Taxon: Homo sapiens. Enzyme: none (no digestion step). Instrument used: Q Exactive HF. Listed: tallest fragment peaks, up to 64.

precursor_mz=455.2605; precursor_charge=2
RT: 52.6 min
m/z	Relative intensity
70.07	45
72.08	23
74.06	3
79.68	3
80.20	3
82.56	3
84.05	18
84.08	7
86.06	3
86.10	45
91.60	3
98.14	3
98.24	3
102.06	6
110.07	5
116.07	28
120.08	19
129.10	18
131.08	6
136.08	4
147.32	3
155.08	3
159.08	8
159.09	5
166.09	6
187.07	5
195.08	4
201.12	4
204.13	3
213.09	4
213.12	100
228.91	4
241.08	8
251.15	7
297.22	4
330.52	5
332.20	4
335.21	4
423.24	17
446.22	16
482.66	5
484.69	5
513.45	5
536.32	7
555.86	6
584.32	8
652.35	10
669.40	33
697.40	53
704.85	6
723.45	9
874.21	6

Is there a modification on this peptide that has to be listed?
None.

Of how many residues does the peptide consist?
Residues: 9.

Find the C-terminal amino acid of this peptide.
Proline (P).

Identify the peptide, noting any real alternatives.
GEAGRLLPP (90%)

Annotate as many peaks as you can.
213.12 y2; 697.40 b7; 86.10 imm. L/I; 70.07 imm. P; 669.40 a7; 116.07 y1; 84.05 imm. E-18; 723.45 y7; 159.08 a2; 584.32 b6; 102.06 imm. E; 187.07 b2

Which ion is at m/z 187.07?
m/z 187.07 = b2; the first 2 residues (GE), charge 1+.